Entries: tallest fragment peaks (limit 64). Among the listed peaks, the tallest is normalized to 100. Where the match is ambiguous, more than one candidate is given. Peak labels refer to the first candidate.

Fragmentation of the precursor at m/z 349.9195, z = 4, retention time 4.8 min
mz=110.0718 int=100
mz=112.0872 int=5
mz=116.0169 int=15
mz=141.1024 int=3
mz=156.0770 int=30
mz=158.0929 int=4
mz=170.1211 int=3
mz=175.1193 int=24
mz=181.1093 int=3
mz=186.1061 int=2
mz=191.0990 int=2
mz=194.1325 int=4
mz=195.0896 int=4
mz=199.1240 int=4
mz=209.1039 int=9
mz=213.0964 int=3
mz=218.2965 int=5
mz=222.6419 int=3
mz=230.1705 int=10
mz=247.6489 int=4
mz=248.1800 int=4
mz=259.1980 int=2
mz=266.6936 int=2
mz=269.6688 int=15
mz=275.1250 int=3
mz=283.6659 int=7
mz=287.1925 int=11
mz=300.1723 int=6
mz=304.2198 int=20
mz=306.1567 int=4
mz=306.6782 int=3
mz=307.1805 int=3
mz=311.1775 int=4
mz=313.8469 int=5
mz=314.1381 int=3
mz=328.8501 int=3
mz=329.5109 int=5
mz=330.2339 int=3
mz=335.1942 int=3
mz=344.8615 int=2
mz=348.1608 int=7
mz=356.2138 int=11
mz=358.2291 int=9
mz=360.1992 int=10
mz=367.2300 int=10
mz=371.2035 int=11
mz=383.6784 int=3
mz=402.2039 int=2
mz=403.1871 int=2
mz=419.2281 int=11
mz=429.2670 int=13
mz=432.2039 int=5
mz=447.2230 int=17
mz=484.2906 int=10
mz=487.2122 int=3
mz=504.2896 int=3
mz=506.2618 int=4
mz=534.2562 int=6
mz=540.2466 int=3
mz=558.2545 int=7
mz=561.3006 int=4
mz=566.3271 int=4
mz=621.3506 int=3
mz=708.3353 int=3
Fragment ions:
- 110.0718: imm H
- 156.0770: y1
- 181.1093: int AH-28
- 195.0896: int HG
- 209.1039: int AH
- 230.1705: whole tag
- 259.1980: a1
- 275.1250: y2-18
- 287.1925: b1
- 306.1567: int PAH
- 348.1608: y6^2
- 383.6784: y7^2
- 403.1871: int HAHG
- 419.2281: a2
- 432.2039: y8^2
- 447.2230: b2
- 487.2122: y4
- 506.2618: a3
- 534.2562: b3
- 558.2545: y5
Top hit: [+229.1629]-GC[+57.0215]SPAHAHGHH
Chance of being right: 99%
Also possible: nothing close
Modifications: a TMT 6/10/11-plex tag on the N-terminus and carbamidomethylation on C2; Formula: C55[13C]4H86N21[15N]O16S; Precursor mass error: +5.1 ppm; Explained intensity: 48%; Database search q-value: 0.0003; Neutral mass: 1395.649 Da

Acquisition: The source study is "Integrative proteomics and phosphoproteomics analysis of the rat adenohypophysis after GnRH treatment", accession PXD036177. Taxonomy: Rattus norvegicus. Sample conditions: material: adenohypophysis; multiplexed conditions: negative control and GnRH (gonadorelin) treated. Peptides were generated by digestion with trypsin. Instrument = Q Exactive HF; fragmentation = HCD.